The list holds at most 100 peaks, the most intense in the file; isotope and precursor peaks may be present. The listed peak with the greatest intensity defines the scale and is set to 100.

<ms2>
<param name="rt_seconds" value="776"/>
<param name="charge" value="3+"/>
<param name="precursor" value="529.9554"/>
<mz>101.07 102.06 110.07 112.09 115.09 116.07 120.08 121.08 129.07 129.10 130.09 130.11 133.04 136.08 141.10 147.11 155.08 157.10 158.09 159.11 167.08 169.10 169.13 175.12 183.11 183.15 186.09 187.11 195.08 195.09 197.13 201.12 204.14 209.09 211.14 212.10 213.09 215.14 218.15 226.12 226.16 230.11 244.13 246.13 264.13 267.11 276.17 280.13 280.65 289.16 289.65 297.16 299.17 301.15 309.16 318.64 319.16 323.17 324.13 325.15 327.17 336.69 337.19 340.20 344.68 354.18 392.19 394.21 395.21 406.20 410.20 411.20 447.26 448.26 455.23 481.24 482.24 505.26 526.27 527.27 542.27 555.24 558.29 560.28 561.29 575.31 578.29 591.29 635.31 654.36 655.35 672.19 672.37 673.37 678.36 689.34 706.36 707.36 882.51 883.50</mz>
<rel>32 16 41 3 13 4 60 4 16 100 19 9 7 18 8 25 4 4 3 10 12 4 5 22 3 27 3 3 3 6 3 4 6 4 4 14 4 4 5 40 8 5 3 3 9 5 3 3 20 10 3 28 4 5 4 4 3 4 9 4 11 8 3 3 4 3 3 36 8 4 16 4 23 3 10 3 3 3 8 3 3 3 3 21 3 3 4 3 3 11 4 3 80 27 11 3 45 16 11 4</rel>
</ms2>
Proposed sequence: PQAPPSQPLPQTQAK
Estimated probability: 99%
Matched intensity: 57%
Bond coverage: 10 of 14
Protein match: AP2-associated protein kinase 1 (AAK1, Q2M2I8)
Residues: 420-434
Taxon: Homo sapiens
Stretches of unproven order: P1-Q2, P5-S6, P8-L9, T12-Q13
Interpreted peaks:
129.10  y1-18
672.37  y6
706.36  b7
226.12  b2
394.21  b4
101.07  imm Q
297.16  b3
673.37  y6 isotope
147.11  y1
447.26  y4
560.28  b6-18
130.09  y1-17
707.36  b7 isotope
882.51  y8
678.36  a7
327.17  int PQT
654.36  y6-18
455.23  int PQTQ
130.11  y1-18 isotope
395.21  b4 isotope
526.27  int PQTQA
336.69  y6^2+
218.15  y2
301.15  int TQA
309.16  int PQT-18
655.35  y6-17
883.50  y8 isotope
201.12  y2-17
209.09  b2-17
578.29  b6
448.26  y4 isotope
689.34  b7-17
280.13  b3-17
561.29  b6-18 isotope
575.31  y5
558.29  y5-17
527.27  int PQTQA isotope
337.19  y6^2+ isotope

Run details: This sample is of Homo sapiens origin. Sample conditions: strain: HUVEC (primary human umbilical vein endothelial cells); material: endothelial cells; treatment: interleukin 1-beta; extract: cytoplasmic fraction; method: Q Exactive, data-dependent acquisition, label-free. The proteins were cleaved with trypsin. Peptides were fragmented with HCD.